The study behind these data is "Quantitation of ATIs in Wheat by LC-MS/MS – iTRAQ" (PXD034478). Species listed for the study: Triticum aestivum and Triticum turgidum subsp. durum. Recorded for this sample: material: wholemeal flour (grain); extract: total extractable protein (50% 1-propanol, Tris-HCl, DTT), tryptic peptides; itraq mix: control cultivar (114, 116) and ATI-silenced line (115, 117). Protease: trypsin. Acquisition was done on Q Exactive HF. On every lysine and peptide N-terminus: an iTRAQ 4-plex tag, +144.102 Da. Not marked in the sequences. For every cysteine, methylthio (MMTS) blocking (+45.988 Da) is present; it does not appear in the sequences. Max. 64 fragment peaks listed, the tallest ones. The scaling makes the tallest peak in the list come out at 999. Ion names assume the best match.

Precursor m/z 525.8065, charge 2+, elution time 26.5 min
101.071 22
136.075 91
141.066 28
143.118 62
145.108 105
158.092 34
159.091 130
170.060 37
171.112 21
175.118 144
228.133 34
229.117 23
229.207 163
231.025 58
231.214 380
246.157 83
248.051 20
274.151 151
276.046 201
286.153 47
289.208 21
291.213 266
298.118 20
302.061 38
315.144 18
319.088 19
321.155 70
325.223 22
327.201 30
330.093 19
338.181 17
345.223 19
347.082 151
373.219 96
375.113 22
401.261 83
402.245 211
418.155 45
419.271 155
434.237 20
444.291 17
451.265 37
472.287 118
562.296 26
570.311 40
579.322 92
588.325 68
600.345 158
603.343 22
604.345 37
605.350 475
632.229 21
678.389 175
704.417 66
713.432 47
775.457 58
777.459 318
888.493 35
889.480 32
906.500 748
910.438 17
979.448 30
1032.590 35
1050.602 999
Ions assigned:
imm(Q) 101.071
imm(Y) 136.075
tag ion 145.108
y1-NH3 158.092
y1 175.118
a1 246.157
b1 274.151
y2-NH3 321.155
internal VVQ 327.201
y2 338.181
a2 345.223
b2 373.219
y3-NH3 434.237
a3 444.291
y3 451.265
b3 472.287
y4-NH3 562.296
y4 579.322
b4 600.345
y5 678.389
b5 713.432
y6 777.459
prec 1050.602
Sequences that fit: {"EVVQLYR": "99%"}
Modifications: only the fixed ones; Molecular formula: C45[13C]3H79N12[15N]O13; Error: -0.6 ppm; Matched intensity: 42%; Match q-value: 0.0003; Observed mass: 1049.598 Da